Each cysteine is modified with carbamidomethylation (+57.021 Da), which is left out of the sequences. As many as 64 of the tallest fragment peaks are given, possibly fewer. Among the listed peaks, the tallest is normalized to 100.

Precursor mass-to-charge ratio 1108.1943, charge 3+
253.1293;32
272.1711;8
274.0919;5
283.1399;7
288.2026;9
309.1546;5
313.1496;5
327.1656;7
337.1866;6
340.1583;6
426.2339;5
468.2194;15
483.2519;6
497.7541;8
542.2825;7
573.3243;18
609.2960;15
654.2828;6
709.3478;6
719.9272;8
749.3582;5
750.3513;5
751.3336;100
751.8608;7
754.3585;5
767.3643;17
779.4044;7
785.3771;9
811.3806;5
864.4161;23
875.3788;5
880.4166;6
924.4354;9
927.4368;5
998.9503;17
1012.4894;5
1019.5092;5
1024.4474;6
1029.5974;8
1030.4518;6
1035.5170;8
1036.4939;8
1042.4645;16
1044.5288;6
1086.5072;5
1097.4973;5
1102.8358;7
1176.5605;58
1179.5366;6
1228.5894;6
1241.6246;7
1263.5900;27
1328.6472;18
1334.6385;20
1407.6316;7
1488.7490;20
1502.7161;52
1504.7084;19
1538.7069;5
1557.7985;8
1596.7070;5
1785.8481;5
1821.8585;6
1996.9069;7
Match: GSPGSIQGTPCPGTQLGPQPAASPSQLPADQSPH (prob. 90%)
Modifications: only the fixed ones
Elemental formula: C140H220N42O50S
Error: -2.2 ppm
Matched intensity: 58%
Source protein: Rho GTPase-activating protein 44 (Arhgap44, Q5SSM3)
Location: 605-638
Protein's organism: Mus musculus
Order not fixed by the main ion series: G1-T9, P10-C11, P12-L16, G17-Q19, P20-A21, P24-Q26, A29-D30, P33-H34
Peak assignments:
* 253.13 = y2
* 283.14 = int. GPQ
* 313.15 = int. PSQ
* 327.17 = int. PAAS
* 340.16 = y3
* 426.23 = int. PSQL
* 468.22 = y4
* 483.25 = int. PGSIQ
* 609.30 = b7-H2O
* 654.28 = y6
* 751.33 = y7
* 751.86 = y15(2+)
* 767.36 = b9-H2O
* 785.38 = b9
* 864.42 = y8
* 1024.45 = b11-H2O
* 1042.46 = b11
* 1176.56 = y11
* 1263.59 = y12
* 1334.64 = y13
* 1407.63 = b15-H2O
* 1502.72 = y15
* 1538.71 = b16

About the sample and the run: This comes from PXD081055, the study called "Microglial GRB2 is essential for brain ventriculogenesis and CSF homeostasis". Species: Mus musculus. Recorded for this sample: material: whole brain; genotype: wild type (Grb2 fl/fl control). The enzyme used for digestion was trypsin. Run on Q Exactive Plus, fragmented with HCD.